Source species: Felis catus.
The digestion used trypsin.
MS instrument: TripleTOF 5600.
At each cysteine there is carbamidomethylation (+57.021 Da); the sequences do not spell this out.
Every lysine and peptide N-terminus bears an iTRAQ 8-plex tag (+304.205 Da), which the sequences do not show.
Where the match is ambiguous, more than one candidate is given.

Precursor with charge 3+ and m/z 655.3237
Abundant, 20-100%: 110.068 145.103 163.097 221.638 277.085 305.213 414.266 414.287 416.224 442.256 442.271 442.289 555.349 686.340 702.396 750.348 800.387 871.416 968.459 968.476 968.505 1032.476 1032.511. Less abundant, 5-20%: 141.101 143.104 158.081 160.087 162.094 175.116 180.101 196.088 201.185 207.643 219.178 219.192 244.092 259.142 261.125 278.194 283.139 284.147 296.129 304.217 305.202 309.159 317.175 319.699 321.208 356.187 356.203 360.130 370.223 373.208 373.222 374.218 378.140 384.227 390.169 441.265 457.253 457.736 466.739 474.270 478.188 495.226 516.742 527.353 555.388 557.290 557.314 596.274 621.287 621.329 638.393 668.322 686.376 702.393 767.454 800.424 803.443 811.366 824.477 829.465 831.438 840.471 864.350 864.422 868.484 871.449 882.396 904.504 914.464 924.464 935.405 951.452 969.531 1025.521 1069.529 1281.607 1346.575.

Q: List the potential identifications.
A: HLM(ox)ETPANEM(ox)TPTR (confidence 99%)

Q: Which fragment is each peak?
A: y1 175.12; y3 373.22; y4 474.27; y6 750.35; y9 1032.48; y9^2 516.74; b1 442.27; b1^2 221.64; b2 555.35; b3 702.39; b4 831.44; b4^2 416.22; b5^2 466.74; y2-NH3 259.14; y3-NH3 356.19; y7-CH4SO 800.39; y9-CH4SO 968.48; y10-CH4SO 1069.53; b3-CH4SO 638.39; b5-CH4SO 868.48; b5-H2O 914.46; b5-H2O^2 457.74; a2 527.35; a4 803.44; internal-PAN 283.14; internal-LM(ox)E 390.17; intact tag 305.21

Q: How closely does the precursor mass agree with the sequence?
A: The calculated m/z comes out at 655.3221, for an error of +2.4 ppm.

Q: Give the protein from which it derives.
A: Cytosol aminopeptidase (LAP3, A0ABI7ZES9), residues 219 to 232.